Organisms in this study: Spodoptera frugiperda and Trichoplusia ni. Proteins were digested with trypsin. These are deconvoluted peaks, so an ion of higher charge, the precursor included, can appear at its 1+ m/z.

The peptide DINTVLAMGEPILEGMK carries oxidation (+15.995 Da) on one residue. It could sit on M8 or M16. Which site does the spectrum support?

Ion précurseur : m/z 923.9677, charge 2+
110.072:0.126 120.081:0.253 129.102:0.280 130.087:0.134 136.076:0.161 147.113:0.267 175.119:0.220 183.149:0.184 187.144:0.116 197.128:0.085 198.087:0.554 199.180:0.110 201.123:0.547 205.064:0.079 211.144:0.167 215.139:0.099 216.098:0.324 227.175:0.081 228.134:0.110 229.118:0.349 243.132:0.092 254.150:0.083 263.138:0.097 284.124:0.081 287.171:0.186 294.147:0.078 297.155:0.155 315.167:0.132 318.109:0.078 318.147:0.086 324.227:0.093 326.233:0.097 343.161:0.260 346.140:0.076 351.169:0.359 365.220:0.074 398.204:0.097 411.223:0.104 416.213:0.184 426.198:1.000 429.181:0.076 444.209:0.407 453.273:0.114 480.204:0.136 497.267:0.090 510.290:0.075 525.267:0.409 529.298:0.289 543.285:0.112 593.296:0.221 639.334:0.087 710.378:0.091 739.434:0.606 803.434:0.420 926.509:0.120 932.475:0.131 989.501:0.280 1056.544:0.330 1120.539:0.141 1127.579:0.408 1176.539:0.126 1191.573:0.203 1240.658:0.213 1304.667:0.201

Localized to M16: DINTVLAMGEPILEGM(+15.99)K. There is a fit between y3 at 351.169, y7 at 803.434 and y9 at 989.501 and M16, and none between y3 at 351.169, y7 at 803.434 and y9 at 989.501 and M8.

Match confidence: 99%
Matched peaks: 129.102: y1-H2O, 130.087: y1-NH3, 147.113: y1, 183.149: internal PI-CO, 198.087: internal NT-H2O, 199.180: internal IL-CO, 201.123: a2, 205.064: internal GM(+15.99), 211.144: internal PI, 215.139: internal LE-CO, 216.098: internal NT, 227.175: internal IL, 228.134: internal IN, 229.118: b2, 243.132: internal LE, 284.124: internal GEP, 287.171: y3-CH4SO, 294.147: y2, 315.167: a3, 318.109: internal MGE, 324.227: internal PIL, 343.161: b3, 351.169: y3, 416.213: a4, 426.198: b4-H2O, 444.209: b4, 453.273: internal EPIL, 510.290: internal PILEG, 525.267: b5-H2O, 529.298: y5-CH4SO, 593.296: y5, 639.334: b6-NH3, 710.378: b7-NH3, 739.434: y7-CH4SO, 803.434: y7, 932.475: y8, 989.501: y9, 1056.544: y10-CH4SO, 1120.539: y10, 1127.579: y11-CH4SO, 1191.573: y11, 1240.658: y12-CH4SO, 1304.667: y12